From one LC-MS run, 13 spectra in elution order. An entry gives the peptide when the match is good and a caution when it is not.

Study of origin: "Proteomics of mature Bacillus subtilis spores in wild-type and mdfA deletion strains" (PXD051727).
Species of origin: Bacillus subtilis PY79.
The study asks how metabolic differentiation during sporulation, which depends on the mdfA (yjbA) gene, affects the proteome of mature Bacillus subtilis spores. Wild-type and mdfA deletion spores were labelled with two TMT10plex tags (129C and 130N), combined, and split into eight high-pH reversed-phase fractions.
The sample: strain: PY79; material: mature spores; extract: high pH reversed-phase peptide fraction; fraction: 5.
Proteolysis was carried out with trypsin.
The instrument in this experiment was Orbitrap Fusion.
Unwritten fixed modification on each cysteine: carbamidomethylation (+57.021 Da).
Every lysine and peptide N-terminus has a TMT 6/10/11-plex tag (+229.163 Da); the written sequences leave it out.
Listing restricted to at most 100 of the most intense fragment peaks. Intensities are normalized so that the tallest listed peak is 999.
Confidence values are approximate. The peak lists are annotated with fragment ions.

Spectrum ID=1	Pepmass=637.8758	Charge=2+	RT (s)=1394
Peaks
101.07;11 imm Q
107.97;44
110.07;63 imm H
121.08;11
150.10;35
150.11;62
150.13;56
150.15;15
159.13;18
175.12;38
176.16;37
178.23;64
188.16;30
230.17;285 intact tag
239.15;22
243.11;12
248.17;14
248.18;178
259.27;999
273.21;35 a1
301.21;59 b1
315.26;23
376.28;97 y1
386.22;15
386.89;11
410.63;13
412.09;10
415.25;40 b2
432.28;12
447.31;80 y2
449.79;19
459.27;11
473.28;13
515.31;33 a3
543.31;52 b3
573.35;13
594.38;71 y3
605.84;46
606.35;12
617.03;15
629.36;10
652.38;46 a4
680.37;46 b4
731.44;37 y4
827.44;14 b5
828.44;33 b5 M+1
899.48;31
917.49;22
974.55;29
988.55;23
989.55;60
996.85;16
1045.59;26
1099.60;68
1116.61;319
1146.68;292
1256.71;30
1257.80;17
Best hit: ANQHFAK picked at isotope +1
ID confidence: 99%
Elemental formula: C52[13C]8H94N14[15N]2O14
Bond coverage: 6 of 6
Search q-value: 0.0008

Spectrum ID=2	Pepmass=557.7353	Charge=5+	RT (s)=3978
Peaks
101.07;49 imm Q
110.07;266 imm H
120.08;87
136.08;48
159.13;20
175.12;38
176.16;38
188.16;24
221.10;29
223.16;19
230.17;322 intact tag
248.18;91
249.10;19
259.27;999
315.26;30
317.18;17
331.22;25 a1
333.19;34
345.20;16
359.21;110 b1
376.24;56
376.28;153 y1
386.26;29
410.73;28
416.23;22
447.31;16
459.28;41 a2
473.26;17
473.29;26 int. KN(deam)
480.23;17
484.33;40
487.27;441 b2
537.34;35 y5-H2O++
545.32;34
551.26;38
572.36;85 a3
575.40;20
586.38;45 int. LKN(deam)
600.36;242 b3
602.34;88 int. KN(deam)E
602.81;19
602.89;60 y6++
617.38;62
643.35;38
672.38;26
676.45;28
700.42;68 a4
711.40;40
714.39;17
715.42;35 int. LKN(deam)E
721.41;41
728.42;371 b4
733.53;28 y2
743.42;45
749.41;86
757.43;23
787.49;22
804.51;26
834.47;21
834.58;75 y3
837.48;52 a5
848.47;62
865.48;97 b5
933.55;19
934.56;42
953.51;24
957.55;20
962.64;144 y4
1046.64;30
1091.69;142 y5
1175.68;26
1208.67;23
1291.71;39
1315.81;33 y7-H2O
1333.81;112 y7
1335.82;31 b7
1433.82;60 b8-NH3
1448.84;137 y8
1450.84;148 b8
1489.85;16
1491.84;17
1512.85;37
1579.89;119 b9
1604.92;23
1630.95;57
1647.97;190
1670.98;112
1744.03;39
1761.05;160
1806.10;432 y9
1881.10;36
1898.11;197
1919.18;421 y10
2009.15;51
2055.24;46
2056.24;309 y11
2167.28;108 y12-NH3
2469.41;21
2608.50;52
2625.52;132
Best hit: EQLQHLKN(deam)ELEQTKK picked at isotope +1
ID confidence: 90%
Elemental formula: C112[13C]16H215N27[15N]4O36
Bond coverage: 14 of 14

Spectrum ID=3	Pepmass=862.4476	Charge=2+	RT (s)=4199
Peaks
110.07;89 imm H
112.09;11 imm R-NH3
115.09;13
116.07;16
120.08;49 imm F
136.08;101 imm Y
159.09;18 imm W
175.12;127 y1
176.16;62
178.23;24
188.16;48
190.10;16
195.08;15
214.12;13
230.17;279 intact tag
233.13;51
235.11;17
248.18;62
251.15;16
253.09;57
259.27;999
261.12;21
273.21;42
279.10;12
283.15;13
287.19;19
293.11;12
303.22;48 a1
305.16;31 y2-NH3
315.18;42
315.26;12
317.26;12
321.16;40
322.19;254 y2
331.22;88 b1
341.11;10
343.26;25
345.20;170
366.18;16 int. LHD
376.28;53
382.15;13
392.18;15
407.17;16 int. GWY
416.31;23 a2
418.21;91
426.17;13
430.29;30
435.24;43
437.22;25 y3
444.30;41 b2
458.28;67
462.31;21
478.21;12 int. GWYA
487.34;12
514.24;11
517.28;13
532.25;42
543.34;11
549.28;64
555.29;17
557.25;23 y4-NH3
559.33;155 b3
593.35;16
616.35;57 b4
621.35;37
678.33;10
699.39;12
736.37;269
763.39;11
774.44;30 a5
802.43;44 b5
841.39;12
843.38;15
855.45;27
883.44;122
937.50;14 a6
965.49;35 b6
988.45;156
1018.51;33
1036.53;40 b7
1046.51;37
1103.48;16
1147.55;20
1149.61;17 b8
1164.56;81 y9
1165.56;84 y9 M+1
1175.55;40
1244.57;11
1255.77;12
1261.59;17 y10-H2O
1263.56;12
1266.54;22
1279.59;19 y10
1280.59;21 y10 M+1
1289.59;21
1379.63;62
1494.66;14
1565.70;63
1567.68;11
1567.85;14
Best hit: TLDGWYALHDFR picked at isotope +1
ID confidence: 99%
Elemental formula: C78[13C]4H116N19[15N]O21
Bond coverage: 11 of 11
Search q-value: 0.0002

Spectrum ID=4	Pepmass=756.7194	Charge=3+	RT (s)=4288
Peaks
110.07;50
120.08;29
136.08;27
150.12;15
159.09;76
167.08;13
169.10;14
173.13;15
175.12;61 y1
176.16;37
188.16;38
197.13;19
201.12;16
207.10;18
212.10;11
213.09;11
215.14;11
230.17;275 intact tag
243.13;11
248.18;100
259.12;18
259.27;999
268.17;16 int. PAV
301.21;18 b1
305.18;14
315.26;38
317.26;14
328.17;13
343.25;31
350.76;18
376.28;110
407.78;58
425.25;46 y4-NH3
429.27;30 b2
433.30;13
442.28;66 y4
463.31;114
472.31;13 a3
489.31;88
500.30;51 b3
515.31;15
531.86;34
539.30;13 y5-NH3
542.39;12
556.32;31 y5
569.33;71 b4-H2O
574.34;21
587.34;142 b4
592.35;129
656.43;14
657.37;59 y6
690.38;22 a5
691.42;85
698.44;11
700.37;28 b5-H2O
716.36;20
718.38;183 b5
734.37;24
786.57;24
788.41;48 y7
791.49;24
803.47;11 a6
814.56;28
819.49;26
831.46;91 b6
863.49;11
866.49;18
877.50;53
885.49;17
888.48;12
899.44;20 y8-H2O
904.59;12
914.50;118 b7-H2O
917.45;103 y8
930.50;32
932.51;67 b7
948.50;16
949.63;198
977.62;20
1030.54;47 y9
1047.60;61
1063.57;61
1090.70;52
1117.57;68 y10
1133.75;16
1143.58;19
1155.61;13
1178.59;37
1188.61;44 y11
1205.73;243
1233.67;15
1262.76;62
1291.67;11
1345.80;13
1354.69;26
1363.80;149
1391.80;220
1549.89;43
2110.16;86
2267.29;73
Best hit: AQASMLTM(ox)ASLEMTNPAVR picked at isotope +1
ID confidence: 99%
Elemental formula: C91[13C]4H164N25[15N]O31S3
Bond coverage: 16 of 18
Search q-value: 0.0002

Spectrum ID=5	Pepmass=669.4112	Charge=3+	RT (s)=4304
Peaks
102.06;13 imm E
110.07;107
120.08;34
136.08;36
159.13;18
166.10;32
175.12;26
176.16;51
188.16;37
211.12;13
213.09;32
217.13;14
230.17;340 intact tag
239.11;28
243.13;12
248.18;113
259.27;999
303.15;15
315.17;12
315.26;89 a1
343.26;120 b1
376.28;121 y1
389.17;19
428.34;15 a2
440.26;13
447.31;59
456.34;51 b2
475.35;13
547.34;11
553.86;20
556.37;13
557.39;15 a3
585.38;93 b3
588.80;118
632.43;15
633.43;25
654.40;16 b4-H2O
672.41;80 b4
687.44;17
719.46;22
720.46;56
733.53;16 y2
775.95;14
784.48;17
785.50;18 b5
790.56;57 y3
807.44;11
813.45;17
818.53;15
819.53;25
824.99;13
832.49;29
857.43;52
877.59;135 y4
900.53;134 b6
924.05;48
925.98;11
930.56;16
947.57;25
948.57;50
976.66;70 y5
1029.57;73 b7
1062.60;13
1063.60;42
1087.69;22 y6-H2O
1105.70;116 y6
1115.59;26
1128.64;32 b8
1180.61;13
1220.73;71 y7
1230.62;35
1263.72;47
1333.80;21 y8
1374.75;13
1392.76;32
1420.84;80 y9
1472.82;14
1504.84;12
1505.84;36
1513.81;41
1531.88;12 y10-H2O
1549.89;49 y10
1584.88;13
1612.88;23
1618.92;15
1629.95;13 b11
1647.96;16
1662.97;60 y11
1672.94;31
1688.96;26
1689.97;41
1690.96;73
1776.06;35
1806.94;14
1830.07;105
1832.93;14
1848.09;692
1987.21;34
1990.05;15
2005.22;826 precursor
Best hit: LLESIDEVSGKK picked at isotope +1
ID confidence: 99%
Elemental formula: C81[13C]12H160N17[15N]3O27
Bond coverage: 11 of 11
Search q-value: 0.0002

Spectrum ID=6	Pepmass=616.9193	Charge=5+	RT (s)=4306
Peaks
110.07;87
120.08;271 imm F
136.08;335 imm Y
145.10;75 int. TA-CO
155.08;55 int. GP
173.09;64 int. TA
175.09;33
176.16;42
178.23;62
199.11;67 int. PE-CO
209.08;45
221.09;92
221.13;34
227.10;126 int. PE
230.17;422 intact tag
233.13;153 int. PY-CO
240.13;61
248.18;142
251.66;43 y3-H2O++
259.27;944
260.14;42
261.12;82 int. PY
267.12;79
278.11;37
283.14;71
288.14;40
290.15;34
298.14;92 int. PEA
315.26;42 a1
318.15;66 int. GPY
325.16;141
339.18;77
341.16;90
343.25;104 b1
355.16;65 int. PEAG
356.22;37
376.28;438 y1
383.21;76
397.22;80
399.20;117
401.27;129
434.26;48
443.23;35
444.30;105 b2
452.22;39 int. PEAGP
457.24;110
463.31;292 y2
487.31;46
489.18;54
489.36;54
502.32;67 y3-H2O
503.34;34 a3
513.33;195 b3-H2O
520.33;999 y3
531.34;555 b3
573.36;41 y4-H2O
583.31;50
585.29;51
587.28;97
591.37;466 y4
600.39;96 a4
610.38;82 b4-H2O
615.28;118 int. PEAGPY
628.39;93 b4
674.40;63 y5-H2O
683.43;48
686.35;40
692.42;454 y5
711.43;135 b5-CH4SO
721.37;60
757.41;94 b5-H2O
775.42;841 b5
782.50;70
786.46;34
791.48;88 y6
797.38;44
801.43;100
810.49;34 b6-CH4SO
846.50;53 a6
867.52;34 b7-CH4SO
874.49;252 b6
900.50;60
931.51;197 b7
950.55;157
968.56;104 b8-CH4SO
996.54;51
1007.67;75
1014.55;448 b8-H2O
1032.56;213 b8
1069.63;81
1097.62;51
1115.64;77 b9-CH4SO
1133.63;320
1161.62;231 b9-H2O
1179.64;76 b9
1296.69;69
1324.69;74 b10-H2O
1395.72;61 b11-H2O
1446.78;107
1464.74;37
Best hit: ITSPM(ox)VGTFYASSSPEAGPYVTAGSK picked at isotope +1
ID confidence: 99%
Elemental formula: C132[13C]8H217N29[15N]2O44S
Bond coverage: 15 of 25
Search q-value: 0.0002

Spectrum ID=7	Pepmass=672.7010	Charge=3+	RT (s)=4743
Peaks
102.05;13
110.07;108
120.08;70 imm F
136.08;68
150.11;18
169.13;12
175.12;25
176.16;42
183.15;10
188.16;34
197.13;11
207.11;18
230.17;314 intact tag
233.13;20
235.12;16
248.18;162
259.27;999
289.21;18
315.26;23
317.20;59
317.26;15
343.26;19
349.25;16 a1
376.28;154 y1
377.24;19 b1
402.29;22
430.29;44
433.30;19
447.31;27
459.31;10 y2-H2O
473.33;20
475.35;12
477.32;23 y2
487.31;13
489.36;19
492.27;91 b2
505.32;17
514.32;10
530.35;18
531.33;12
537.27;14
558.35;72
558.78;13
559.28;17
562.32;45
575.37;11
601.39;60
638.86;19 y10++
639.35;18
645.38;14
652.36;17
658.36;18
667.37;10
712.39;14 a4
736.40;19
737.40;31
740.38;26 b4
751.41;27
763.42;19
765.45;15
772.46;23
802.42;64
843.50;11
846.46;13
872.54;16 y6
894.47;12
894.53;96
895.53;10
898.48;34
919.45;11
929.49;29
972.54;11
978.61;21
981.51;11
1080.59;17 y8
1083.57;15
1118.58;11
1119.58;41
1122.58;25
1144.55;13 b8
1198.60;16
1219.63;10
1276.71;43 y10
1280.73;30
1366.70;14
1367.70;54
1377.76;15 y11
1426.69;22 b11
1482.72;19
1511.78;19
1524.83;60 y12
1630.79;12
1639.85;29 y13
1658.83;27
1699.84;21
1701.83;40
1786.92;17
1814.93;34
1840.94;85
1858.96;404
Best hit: FDFTPVGEPANLTK plus a sodium ion in place of a proton (+21.982 Da), site not determined
ID confidence: 40%

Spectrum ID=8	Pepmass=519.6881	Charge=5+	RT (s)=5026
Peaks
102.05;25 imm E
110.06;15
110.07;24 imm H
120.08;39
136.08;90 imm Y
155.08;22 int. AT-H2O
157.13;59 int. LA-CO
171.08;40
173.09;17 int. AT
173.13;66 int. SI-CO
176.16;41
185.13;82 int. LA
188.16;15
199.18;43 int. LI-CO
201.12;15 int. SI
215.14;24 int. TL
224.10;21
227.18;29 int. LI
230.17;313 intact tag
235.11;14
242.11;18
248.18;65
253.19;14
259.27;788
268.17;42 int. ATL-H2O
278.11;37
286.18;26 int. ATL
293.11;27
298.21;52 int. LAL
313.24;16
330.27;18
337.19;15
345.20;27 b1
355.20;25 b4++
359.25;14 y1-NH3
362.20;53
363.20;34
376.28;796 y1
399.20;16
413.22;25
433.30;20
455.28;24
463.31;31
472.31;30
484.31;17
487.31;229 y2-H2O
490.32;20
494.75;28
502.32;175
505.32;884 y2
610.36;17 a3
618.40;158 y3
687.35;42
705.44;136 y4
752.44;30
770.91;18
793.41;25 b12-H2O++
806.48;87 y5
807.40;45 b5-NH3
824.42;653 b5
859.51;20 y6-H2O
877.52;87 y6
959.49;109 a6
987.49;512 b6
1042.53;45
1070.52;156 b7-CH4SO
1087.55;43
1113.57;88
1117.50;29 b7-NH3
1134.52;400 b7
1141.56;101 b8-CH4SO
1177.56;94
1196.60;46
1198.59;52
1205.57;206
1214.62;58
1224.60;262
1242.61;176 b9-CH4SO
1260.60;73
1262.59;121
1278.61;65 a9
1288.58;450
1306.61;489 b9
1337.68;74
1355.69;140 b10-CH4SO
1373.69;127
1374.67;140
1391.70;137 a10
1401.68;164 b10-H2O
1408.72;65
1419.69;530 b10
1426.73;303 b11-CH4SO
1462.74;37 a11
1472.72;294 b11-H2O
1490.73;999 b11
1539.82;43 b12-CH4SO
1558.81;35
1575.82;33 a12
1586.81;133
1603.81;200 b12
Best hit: DRHADYM(ox)ATLALIATSIEK picked at isotope +1
ID confidence: 99%
Elemental formula: C108[13C]8H191N27[15N]2O35S
Bond coverage: 15 of 18
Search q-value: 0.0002

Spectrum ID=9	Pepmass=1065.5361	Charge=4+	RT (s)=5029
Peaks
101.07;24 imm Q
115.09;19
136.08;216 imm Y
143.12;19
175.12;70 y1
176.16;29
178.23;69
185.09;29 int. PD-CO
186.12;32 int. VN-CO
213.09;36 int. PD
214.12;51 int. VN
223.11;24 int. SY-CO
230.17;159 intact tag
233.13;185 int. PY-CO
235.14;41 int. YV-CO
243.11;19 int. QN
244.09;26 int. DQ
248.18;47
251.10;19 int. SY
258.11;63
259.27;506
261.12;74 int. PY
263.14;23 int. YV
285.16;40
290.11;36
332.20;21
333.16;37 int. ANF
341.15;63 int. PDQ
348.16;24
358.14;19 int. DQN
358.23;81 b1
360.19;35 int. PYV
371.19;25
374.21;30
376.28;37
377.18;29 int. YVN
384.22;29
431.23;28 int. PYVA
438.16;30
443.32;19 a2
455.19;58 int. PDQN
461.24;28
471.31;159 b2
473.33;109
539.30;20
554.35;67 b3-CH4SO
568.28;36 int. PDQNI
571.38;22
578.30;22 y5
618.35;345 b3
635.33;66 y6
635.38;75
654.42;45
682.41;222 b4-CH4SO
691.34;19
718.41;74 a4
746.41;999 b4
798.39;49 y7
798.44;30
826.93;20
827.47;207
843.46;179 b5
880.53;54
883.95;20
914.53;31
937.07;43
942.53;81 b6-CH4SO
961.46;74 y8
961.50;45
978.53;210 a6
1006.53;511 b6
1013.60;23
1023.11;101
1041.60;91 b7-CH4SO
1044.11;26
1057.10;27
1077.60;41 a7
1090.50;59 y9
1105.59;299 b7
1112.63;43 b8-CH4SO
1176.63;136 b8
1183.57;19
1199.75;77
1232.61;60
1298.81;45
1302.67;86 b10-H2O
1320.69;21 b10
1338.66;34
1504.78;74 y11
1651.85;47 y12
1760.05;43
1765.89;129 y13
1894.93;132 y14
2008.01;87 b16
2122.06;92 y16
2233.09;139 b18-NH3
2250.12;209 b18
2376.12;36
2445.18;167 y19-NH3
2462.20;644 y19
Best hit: QLM(ox)QPYVAGSYVNVPDQNIENFGKEYYGANFAR picked at isotope +2
ID confidence: 95%
Elemental formula: C187[13C]8H288N46[15N]2O57S
Bond coverage: 23 of 32
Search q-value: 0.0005

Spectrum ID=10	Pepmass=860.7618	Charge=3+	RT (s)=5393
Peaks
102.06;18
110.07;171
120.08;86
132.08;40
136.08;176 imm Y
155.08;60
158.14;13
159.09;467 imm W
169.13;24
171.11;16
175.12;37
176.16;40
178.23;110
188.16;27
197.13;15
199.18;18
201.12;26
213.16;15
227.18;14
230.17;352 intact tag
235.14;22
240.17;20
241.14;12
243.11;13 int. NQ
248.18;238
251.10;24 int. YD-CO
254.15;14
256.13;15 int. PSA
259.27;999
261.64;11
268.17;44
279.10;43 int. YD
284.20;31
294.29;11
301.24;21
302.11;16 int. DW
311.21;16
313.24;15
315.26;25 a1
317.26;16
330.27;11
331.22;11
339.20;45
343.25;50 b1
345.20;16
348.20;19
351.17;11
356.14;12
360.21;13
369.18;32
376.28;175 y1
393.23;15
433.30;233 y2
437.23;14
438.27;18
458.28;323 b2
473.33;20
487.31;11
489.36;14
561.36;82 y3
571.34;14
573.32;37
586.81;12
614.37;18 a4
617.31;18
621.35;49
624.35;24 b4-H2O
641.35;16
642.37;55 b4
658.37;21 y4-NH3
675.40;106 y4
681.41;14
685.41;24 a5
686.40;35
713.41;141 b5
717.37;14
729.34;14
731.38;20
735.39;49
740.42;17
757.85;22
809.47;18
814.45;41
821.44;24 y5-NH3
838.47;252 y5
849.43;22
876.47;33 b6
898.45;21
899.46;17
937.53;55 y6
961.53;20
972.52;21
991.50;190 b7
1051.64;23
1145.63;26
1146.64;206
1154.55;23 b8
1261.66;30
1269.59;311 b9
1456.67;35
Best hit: IDPSAYDYDWWVYNQGK picked at isotope +2
ID confidence: 99%
Elemental formula: C116[13C]8H170N24[15N]2O34
Bond coverage: 14 of 16
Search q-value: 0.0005

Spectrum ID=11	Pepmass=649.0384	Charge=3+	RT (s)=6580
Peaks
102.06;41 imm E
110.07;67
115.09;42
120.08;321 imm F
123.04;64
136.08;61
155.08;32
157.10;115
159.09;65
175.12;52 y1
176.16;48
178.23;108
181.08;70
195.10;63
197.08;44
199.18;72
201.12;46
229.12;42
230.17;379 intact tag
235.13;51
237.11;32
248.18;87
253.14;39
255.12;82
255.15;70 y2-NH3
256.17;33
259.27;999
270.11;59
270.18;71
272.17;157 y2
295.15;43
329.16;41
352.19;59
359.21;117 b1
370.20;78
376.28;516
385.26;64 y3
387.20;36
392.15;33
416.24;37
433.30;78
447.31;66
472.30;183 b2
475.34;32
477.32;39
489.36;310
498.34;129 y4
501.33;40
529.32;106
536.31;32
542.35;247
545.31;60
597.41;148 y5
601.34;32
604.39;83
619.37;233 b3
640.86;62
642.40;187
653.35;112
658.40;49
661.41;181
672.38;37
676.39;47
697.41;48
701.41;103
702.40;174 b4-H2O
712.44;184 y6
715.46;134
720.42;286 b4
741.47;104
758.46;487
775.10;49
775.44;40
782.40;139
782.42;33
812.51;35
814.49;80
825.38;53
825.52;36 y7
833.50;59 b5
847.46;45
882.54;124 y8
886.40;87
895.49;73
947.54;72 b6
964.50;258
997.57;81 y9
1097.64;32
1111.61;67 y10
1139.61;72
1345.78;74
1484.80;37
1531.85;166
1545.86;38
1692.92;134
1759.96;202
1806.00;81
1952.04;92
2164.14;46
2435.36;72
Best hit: ELFTLNDGLDVLIPR picked at isotope +1
ID confidence: 99%
Elemental formula: C86[13C]4H147N20[15N]O26
Bond coverage: 14 of 14
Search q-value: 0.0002

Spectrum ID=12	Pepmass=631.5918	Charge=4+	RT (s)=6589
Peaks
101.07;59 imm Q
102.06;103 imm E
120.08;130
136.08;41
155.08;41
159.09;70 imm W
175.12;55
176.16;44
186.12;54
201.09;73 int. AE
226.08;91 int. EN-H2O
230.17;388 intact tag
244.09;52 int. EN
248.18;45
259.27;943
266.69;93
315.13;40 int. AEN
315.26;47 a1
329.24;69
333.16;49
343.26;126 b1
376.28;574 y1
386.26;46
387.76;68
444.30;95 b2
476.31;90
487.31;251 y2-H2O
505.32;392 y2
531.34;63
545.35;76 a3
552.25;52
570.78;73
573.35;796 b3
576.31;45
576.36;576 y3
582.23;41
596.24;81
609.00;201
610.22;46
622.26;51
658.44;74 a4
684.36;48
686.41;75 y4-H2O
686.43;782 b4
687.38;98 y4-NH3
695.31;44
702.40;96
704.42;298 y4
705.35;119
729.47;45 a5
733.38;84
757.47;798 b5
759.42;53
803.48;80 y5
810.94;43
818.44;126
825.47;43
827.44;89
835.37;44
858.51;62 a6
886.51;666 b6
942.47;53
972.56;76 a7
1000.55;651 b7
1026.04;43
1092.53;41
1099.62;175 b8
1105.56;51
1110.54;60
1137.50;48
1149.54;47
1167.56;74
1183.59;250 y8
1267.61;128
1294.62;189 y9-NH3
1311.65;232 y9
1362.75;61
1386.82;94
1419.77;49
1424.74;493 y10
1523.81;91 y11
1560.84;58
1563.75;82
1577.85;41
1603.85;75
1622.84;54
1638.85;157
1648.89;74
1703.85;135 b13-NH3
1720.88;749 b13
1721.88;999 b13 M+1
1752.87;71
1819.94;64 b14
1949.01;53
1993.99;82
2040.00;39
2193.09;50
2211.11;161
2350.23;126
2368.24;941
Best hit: LTELAENVLQGWDVQAEK with a sodium ion in place of a proton (+21.982 Da) (unlocalised)
ID confidence: 90%

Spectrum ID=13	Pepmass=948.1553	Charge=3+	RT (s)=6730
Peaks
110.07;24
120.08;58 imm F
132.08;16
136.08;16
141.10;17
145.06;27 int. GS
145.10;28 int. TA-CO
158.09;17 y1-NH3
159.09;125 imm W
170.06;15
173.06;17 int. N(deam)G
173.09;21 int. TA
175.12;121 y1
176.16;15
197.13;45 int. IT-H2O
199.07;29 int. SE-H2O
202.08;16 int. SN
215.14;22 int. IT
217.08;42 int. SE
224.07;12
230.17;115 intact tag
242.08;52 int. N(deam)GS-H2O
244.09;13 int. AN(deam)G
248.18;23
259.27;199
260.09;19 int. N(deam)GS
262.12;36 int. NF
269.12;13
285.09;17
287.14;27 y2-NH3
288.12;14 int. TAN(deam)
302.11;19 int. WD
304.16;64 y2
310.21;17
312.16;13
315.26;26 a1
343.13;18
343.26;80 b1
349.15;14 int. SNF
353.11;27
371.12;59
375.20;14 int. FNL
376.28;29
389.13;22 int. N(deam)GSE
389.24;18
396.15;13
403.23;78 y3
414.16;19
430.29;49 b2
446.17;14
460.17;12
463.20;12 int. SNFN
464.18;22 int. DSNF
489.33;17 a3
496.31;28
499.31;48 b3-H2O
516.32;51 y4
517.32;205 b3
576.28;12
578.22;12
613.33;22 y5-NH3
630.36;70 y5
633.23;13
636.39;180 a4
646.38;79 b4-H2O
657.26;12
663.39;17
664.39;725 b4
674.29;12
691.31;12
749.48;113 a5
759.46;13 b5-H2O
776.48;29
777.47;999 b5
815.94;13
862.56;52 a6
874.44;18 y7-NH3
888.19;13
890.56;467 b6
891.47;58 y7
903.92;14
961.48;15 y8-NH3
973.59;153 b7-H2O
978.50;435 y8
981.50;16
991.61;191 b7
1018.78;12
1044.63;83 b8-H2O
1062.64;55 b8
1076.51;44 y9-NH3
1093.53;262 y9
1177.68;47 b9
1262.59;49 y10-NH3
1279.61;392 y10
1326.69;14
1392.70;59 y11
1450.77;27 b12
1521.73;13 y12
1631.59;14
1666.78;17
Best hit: LSSFLITAN(deam)GSEIWDSNFNLVER
ID confidence: 90%
Elemental formula: C125[13C]4H197N30[15N]O41
Bond coverage: 20 of 22